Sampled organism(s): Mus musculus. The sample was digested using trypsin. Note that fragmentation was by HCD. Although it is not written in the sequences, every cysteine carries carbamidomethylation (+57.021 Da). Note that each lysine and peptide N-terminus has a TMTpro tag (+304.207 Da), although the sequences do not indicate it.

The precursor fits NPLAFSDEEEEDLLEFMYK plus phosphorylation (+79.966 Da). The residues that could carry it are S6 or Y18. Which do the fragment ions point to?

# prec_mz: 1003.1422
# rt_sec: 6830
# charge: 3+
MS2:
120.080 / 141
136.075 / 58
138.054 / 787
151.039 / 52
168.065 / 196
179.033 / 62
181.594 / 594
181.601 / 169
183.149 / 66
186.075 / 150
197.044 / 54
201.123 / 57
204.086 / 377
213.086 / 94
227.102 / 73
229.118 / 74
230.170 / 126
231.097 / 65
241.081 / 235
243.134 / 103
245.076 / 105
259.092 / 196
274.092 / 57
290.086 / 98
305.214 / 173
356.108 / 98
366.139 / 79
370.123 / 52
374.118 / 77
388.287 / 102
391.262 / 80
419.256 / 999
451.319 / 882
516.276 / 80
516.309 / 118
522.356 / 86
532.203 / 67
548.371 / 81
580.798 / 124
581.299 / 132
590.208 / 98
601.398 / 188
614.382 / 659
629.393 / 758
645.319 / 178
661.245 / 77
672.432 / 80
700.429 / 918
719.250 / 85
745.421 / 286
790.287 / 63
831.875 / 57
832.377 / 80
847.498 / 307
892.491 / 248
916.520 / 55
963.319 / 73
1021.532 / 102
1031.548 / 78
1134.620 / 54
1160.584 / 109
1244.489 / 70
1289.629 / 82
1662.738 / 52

The answer is S6, corresponding to NPLAFS[Phospho]DEEEEDLLEFMYK. What is seen for y2 at 614.382, y3 at 745.421 and y4 at 892.491 fits S6 and does not fit Y18.

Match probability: 99%
Ions assigned: imm(F) at 120.080; imm(Y) at 136.075; int DL-CO at 201.123; int DL at 229.118; int EE-CO at 231.097; int EE-H2O at 241.081; int LE at 243.134; int DE at 245.076; int EE at 259.092; cleaved tag at 305.214; int DEE-H2O at 356.108; int DEE at 374.118; a1 at 391.262; b1 at 419.256; y1 at 451.319; b2 at 516.309; a3 at 601.398; y2 at 614.382; b3 at 629.393; a4 at 672.432; b4 at 700.429; y3 at 745.421; b5 at 847.498; y4 at 892.491; b6-H3PO4 at 916.520; y5 at 1021.532; b7-H3PO4 at 1031.548; y6 at 1134.620; b8-H3PO4 at 1160.584; b9-H3PO4 at 1289.629; b12-H3PO4 at 1662.738